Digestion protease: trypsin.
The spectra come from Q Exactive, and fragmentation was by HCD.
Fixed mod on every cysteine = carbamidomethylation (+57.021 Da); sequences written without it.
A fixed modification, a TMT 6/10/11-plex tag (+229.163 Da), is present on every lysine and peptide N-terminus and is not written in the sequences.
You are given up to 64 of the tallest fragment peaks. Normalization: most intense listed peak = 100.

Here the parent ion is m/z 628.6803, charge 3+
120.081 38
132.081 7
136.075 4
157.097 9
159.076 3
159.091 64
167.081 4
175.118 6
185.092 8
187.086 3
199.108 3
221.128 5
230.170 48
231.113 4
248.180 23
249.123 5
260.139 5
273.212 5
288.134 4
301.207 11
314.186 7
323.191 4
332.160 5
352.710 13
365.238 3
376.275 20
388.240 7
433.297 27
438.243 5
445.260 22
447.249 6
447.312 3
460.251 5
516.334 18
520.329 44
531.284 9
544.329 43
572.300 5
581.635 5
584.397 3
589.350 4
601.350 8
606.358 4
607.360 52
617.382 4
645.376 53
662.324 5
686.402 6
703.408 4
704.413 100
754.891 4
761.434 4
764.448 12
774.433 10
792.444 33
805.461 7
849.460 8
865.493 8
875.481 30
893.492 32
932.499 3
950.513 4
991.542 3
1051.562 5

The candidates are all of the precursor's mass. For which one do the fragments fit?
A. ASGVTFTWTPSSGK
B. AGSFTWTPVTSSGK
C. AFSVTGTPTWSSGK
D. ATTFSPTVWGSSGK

Answer A: ASGVTFTWTPSSGK. Matches (b and y ions) = 15 for A, 6 for B, 8 for C and 5 for D.

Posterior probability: 99%
Marked peaks:
| m/z | ion |
|---|---|
| 704.413 | y5 |
| 159.091 | imm W |
| 645.376 | b5 |
| 607.360 | y4 |
| 230.170 | whole tag |
| 520.329 | y3 |
| 544.329 | b4 |
| 120.081 | imm F |
| 792.444 | b6 |
| 893.492 | b7 |
| 875.481 | b7-H2O |
| 433.297 | y2 |
| 445.260 | b3 |
| 376.275 | y1 |
| 516.334 | a4 |
| 352.710 | y5++ |
| 764.448 | a6 |
| 301.207 | b1 |
| 774.433 | b6-H2O |
| 157.097 | internal-GV |
| 185.092 | internal-PS |
| 865.493 | a7 |
| 805.461 | y6 |
| 388.240 | b2 |
| 686.402 | y5-H2O |
| 221.128 | internal-TF-CO |
| 273.212 | a1 |
| 249.123 | internal-TF |
| 260.139 | internal-TW-CO |
| 288.134 | internal-TW |
| 231.113 | internal-TF-H2O |
| 167.081 | internal-PS-H2O |
| 617.382 | a5 |
| 589.350 | y4-H2O |
| 199.108 | internal-TP |
| 991.542 | y7 |